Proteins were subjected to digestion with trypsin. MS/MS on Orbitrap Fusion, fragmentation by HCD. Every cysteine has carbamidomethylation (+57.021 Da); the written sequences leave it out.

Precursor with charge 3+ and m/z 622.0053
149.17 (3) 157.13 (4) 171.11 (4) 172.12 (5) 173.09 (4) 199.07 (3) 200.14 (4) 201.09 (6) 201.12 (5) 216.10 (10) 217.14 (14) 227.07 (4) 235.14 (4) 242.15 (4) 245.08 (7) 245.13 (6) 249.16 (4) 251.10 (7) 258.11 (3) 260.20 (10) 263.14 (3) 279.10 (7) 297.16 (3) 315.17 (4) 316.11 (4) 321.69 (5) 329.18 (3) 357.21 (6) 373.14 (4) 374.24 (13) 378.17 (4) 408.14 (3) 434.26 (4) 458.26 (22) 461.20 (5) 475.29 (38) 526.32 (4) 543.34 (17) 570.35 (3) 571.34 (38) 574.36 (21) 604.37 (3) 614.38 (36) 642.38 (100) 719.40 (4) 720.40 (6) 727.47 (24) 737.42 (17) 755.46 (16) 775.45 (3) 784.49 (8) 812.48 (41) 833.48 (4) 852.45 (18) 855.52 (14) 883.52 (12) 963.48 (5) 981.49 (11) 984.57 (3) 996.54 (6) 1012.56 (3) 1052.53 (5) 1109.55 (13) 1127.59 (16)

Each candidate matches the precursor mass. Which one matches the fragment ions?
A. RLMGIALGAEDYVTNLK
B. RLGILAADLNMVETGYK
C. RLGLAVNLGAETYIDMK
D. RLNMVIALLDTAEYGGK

Select A (RLMGIALGAEDYVTNLK).

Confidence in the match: secure, 99%
Interpreted peaks:
m/z 260.20: y2
m/z 374.24: y3
m/z 475.29: y4
m/z 574.36: y5
m/z 737.42: y6
m/z 852.45: y7
m/z 981.49: y8
m/z 1052.53: y9
m/z 1109.55: y10
m/z 458.26: b4
m/z 571.34: b5
m/z 642.38: b6
m/z 321.69: b6++
m/z 755.46: b7
m/z 812.48: b8
m/z 883.52: b9
m/z 1012.56: b10
m/z 1127.59: b11
m/z 357.21: y3-NH3
m/z 720.40: y6-NH3
m/z 963.48: y8-H2O
m/z 543.34: a5
m/z 614.38: a6
m/z 727.47: a7
m/z 784.49: a8
m/z 855.52: a9
m/z 984.57: a10
m/z 171.11: int. GI
m/z 173.09: int. AE-CO
m/z 201.09: int. AE
m/z 201.12: int. VT
m/z 216.10: int. TN
m/z 217.14: int. LM-CO
m/z 227.07: int. ED-H2O
m/z 235.14: int. YV-CO
m/z 242.15: int. GIA
m/z 245.08: int. ED
m/z 245.13: int. LM
m/z 251.10: int. DY-CO
m/z 258.11: int. GAE
m/z 263.14: int. YV
m/z 279.10: int. DY
m/z 297.16: int. VTN-H2O
m/z 315.17: int. VTN
m/z 316.11: int. AED
m/z 329.18: int. TNL
m/z 373.14: int. GAED
m/z 378.17: int. DYV
m/z 408.14: int. EDY